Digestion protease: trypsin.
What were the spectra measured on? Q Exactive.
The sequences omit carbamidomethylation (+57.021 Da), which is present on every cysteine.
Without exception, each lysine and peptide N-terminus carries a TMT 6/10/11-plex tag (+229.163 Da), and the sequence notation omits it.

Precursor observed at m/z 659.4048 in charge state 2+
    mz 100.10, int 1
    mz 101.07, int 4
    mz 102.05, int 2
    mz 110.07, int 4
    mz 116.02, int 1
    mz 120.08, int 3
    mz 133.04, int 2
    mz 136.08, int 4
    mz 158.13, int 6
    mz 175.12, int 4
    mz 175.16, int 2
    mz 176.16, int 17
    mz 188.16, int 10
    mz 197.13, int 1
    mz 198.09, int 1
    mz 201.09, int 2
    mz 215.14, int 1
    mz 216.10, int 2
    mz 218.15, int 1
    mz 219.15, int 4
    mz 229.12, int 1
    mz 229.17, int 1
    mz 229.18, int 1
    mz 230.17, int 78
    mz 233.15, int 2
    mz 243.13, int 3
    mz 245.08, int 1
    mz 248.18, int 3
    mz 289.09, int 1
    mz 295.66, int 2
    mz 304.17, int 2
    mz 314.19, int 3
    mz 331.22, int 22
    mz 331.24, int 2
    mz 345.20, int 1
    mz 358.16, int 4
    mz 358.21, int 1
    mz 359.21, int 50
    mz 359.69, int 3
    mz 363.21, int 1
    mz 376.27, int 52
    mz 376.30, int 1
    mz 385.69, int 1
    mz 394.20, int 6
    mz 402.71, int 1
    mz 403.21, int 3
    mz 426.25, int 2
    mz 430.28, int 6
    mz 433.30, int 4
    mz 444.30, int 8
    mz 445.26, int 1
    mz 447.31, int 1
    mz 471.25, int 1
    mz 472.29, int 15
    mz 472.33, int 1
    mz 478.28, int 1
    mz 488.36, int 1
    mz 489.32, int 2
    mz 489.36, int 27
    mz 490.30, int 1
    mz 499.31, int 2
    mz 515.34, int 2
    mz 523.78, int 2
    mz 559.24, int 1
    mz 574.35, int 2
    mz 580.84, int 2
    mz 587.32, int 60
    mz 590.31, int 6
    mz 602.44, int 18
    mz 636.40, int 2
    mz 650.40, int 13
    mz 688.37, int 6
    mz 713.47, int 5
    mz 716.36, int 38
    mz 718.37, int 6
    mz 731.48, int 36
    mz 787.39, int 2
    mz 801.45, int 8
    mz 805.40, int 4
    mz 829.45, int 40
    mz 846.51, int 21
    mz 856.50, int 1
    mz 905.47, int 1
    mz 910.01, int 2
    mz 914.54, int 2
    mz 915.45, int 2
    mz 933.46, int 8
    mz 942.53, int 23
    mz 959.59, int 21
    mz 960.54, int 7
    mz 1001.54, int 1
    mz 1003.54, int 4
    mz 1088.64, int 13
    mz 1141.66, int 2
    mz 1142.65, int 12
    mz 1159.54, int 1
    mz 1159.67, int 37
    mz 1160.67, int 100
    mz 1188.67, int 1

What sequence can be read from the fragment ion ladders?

Precursor record: m/z 659.4048 | charge 2+ | neutral mass 1316.795 Da.

In the y series, reading runs from the C-terminus and begins at water plus a proton (19.018):
y1 376.27: +357.25 = K(+229.16)
y2 489.36: +113.09 = L/I
y3 602.44: +113.08 = L/I
y4 731.48: +129.04 = E
y5 846.51: +115.03 = D
y6 959.59: +113.08 = L/I
Subtract the last y ion from the whole peptide (MH+): 358.21 = E with the terminal +229.16

b ladder, starting at 1.007 for a proton, read from the N-terminus:
b1 359.21: +358.20 = E with the terminal +229.16
b2 472.29: +113.08 = L/I
b3 587.32: +115.03 = D
b4 716.36: +129.04 = E
b5 829.45: +113.09 = L/I
b6 942.53: +113.08 = L/I
From the last b ion up to MH+ less water: 357.26 = K(+229.16)

The peptide assignment is EIDELLK, for which the calculated mass is 1316.796 Da. Note that the steps do not separate L from I.

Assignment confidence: 0.85
Other contenders: ELDEIIK, 0.15
Fragment annotation under the best match: y1 at 376.27, y2 at 489.36, y3 at 602.44, y4 at 731.48, y5 at 846.51, y6 at 959.59, b1 at 359.21, b2 at 472.29, b3 at 587.32, b4 at 716.36, b5 at 829.45, b6 at 942.53, y2-NH3 at 472.33, y4-H2O at 713.47, a1 at 331.22, a2 at 444.30, a4 at 688.37, a5 at 801.45, a6 at 914.54, precursor-H2O++ at 650.40, int EL-CO at 215.14, int ID at 229.12, int EL at 243.13, int DE at 245.08, int IDE at 358.16, int IDEL at 471.25, imm. E at 102.05, tag ion at 230.17